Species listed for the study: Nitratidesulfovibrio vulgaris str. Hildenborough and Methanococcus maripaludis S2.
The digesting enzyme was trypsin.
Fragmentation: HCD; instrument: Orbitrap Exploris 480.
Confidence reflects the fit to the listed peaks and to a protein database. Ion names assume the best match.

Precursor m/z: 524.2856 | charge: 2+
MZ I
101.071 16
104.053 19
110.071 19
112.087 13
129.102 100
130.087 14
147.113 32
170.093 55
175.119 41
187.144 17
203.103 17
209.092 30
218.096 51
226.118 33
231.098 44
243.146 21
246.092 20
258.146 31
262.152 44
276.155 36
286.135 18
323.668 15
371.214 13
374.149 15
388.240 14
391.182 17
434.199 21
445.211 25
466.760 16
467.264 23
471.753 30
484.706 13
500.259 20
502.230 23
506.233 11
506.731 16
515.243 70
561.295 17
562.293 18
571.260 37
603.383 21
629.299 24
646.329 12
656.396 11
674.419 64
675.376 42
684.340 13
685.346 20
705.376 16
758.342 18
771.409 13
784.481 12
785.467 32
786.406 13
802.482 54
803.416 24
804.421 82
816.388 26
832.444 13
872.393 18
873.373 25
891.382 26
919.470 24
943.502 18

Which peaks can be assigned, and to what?
147.113 [y1+ +K]; 603.383 [y5+]; 674.419 [y6+ +A]; 802.482 [y7+ +Q]; 467.264 [y8++ +M]; 246.092 [b2+ +NM]; 374.149 [b3+ +Q]; 129.102 [y1-H2O+]; 130.087 [y1-NH3+]; 218.096 [a2+]; 101.071 [imm Q]; 104.053 [imm M]

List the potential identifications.
NMQATLNKK, 99%

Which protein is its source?
Helix-hairpin-helix motif:DEAD/DEAH box helicase:Helicase, C-terminal:Helix-hairpin-helix DNA-binding, class 1:ERCC4 domain (MMP1395, Q6LXF6, Methanococcus maripaludis), residues 484 to 492.

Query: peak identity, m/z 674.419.
The peak at m/z 674.419 is the ion y6+, which here means the last 6 residues (ATLNKK), charge 1+.

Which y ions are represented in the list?
y1, y5, y6, y7 and y8.